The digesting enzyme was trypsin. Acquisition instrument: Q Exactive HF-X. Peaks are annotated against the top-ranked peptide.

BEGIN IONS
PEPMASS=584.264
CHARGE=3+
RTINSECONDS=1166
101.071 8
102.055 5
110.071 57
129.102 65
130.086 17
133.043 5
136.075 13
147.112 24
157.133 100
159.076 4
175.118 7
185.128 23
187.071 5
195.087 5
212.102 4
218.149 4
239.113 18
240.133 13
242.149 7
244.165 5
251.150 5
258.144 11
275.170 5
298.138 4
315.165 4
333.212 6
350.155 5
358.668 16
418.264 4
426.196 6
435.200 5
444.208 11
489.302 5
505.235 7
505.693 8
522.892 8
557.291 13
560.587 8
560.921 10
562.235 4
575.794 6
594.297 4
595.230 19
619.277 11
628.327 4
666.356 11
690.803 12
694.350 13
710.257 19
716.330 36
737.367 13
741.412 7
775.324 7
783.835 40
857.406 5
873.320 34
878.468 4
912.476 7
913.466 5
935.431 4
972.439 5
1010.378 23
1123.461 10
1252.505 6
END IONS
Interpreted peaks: Q immonium at 101.071; E immonium at 102.055; H immonium at 110.071; y1-H2O at 129.102; y1-NH3 at 130.086; C(cam) immonium at 133.043; Y immonium at 136.075; y1 at 147.112; a2 at 157.133; int(GE-CO) at 159.076; b2 at 185.128; int(GE) at 187.071; b3 at 242.149; int(LH) at 251.150; y2-NH3 at 258.144; y2 at 275.170; int(GEK) at 315.165; y3 at 435.200; int(GEKE) at 444.208; y7 2+ at 505.693; y12 3+ at 522.892; y13 3+ at 560.587; y13 3+ 13C at 560.921; y8 2+ at 562.235; y4 at 595.230; b6 at 628.327; y10 2+ at 690.803; y5 at 710.257; b7 at 741.412; y12-NH3 2+ at 775.324; y12 2+ at 783.835; y6 at 873.320; b8 at 878.468; y7 at 1010.378; y8 at 1123.461; y9 at 1252.505
Assignment: ALGEKELHYDC[Carbamidomethyl]C[Carbamidomethyl]QK
Certainty: fairly high
Elemental formula: C73H115N21O25S2 | Theoretical neutral mass: 1749.7814 Da | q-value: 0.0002 | Measured neutral mass: 1749.770 Da | Order taken from the database: none